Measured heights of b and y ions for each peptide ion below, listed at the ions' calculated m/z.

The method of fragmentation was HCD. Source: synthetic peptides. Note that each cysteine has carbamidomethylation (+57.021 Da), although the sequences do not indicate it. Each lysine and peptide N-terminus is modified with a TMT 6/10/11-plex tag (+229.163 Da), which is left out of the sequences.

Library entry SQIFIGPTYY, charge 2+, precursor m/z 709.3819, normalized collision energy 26
182.081 4 y1
345.145 18 y2
445.261 3 b2
543.245 11 y4
558.345 13 b3
600.266 17 y5
705.413 50 b4
713.350 3 y6
818.497 100 b5
875.519 56 b6
1073.619 31 b8
1236.683 3 b9

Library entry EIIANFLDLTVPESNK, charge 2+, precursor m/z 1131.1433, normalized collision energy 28
359.213 8 b1
472.297 15 b2
577.351 15 y3
585.381 23 b3
656.418 15 b4
770.461 15 b5
803.446 100 y5
902.514 15 y6
917.529 15 b6
1003.562 15 y7
1030.613 15 b7
1116.646 23 y8
1145.640 23 b8
1231.673 15 y9
1258.724 15 b9
1344.757 8 y10
1359.772 15 b10
1458.841 15 b11

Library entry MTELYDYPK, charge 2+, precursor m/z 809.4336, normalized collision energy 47
361.211 71 b1
376.276 53 y1
462.258 45 b2
473.328 86 y2
591.301 100 b3
636.392 19 y3
704.385 27 b4
751.419 3 y4
867.448 6 b5
914.482 2 y5
982.475 25 b6

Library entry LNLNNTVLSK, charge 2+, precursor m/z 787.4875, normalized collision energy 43
343.254 67 b1
376.276 46 y1
457.297 100 b2
463.308 63 y2
570.381 26 b3
576.392 52 y3
675.460 19 y4
684.424 28 b4
776.508 11 y5
798.467 29 b5
890.551 10 y6
899.515 30 b6
998.583 17 b7
1004.594 10 y7
1111.667 8 b8
1117.678 3 y8
1198.699 4 b9
1231.721 5 y9

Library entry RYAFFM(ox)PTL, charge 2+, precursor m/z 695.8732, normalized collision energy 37
132.102 5 y1
233.150 56 y2
330.202 98 y3
384.224 25 b4^2
386.271 17 b1
457.758 100 b5^2
531.276 72 b6^2
549.335 5 b2
579.802 6 b7^2
620.372 10 b3
630.326 8 b8^2
767.440 33 b4
914.509 56 b5
1061.544 16 b6

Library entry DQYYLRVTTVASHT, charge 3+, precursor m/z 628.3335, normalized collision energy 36
120.066 5 y1
257.124 17 y2
344.156 5 y3
345.197 48 b1
415.194 3 y4
473.256 9 b2
534.787 6 b6^2
634.845 5 b8^2
636.319 9 b3
685.369 26 b9^2
734.904 44 b10^2
770.422 100 b11^2
799.382 10 b4
813.938 73 b12^2
815.426 8 y8
912.466 4 b5

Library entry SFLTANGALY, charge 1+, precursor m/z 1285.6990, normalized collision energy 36
295.165 1 y2
317.202 52 b1
464.271 100 b2
577.355 89 b3
678.402 82 b4
749.440 34 b5
863.482 40 b6
920.504 55 b7
991.541 26 b8
1104.625 4 b9